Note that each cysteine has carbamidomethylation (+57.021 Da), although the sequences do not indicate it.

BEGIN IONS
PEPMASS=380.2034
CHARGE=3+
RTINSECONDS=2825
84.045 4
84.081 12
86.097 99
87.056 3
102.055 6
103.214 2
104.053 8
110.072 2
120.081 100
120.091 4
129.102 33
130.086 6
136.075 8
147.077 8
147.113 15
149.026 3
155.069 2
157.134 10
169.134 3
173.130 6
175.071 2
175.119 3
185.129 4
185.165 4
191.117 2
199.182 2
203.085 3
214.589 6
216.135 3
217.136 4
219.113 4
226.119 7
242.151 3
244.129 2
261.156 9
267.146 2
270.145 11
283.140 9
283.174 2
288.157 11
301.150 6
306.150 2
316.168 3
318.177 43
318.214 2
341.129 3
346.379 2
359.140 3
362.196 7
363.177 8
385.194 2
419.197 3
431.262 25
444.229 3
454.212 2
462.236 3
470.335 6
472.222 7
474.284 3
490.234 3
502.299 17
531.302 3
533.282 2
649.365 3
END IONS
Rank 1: SSIMAFAIGNK
Estimated confidence: very strong
Mods: none
Intensity explained: 78%
Source protein: Collagen alpha-3(VI) chain (COL6A3, P12111)
Order not shown by the fragments: none
Peak annotations: {"Imm-K-NH3": 84.081, "Imm-L/I": 86.097, "Imm-N": 87.056, "Imm-M": 104.053, "Imm-F": 120.081, "y1-H2O": 129.102, "y1-NH3": 130.086, "a2": 147.077, "y1": 147.113, "AI-CO internal": 157.134, "b2": 175.071, "AI internal": 185.129, "AF-CO internal": 191.117, "MA internal": 203.085, "y4²⁺": 216.135, "AF internal": 219.113, "AIG internal": 242.151, "y2-NH3": 244.129, "y2": 261.156, "b3-H2O": 270.145, "b3": 288.157, "y3-NH3": 301.150, "IMA internal": 316.168, "y3": 318.177, "b4": 419.197, "y4": 431.262, "a5": 462.236, "b5-H2O": 472.222, "b5": 490.234, "y5": 502.299, "y6": 649.365}

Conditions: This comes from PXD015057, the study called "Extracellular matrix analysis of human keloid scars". Taxonomy: Homo sapiens. Discovery proteomics comparing the extracellular matrix of keloid dermis with normal scar and normal skin dermis, to describe qualitative matrix differences in pathological scarring. Each tissue was sequentially extracted, and the salt-soluble (NaCl) and integral guanidine-soluble (GuHCl) fractions were analysed separately. Sample conditions: material: dermis (de-epithelialized skin); extract: 0.5 M sodium chloride (loosely bound ECM fraction). Protease: trypsin. Acquisition instrument: Q Exactive.